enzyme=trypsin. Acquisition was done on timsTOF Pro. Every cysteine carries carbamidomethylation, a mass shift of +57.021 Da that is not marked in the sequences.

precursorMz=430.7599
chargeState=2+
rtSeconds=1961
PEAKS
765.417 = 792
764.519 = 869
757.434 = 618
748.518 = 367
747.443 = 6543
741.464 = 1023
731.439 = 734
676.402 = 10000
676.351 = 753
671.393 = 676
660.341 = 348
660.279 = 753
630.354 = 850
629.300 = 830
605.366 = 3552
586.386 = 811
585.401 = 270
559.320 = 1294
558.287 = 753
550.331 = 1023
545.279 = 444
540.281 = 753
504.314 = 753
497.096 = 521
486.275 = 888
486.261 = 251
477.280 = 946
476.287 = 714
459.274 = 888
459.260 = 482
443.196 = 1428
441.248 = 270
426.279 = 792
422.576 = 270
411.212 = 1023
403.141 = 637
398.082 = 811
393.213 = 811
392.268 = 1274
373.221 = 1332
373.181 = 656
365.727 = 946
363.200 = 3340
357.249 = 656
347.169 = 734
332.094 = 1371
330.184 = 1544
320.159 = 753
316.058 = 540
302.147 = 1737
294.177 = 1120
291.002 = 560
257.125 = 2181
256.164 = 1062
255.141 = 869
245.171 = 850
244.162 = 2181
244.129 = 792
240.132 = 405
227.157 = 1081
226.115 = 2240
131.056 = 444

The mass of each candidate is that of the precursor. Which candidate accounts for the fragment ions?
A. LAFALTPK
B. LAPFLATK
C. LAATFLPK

Answer: C
For the b and y ions, the match counts are 3 for A, 2 for B and 7 for C.

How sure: 0.90
Matched peaks: 676.402 y(6) | 747.443 y(7) | 605.366 y(5) | 244.162 y(2) | 302.147 ATF-H2O internal | 294.177 y(5)-H2O++ | 256.164 b(3) | 486.275 b(5)-H2O | 244.129 AAT internal | 320.159 ATF internal | 504.314 y(4) | 357.249 y(3) | 459.260 TFLP internal